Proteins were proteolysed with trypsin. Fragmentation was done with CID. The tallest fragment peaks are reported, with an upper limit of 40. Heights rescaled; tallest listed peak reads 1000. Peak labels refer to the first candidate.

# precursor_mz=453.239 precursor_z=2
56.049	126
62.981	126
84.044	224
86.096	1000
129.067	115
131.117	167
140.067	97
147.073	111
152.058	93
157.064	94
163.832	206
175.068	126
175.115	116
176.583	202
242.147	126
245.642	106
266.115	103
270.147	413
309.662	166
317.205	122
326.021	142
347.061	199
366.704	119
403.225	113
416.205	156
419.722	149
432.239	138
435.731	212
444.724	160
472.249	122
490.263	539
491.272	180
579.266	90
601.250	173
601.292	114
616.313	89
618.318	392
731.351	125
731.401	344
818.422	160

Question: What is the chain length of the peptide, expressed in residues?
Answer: 8 residues.

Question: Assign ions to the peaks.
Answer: [(175.115, "y1"), (403.225, "y3"), (490.263, "y4"), (618.318, "y5"), (309.662, "y5++"), (731.401, "y6"), (818.422, "y7"), (175.068, "b2"), (416.205, "b4"), (731.351, "b7"), (472.249, "y4-H2O"), (601.292, "y5-NH3"), (157.064, "b2-H2O"), (270.147, "b3-H2O"), (147.073, "a2"), (444.724, "prec-NH3++"), (242.147, "int LQ"), (84.044, "imm. E-H2O"), (86.096, "imm. L/I")]

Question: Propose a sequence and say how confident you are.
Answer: SSLQSVER (prob. 99%)

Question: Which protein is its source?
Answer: Gamma-glutamylputrescine synthetase (glnA2, I3R584), residues 114 to 121.

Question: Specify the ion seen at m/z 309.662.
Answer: At m/z 309.662 the ion is y5++, which denotes the last 5 residues (QSVER), charge 2+.

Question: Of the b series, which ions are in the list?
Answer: b2, b4 and b7.

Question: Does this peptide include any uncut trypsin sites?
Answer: No missed sites.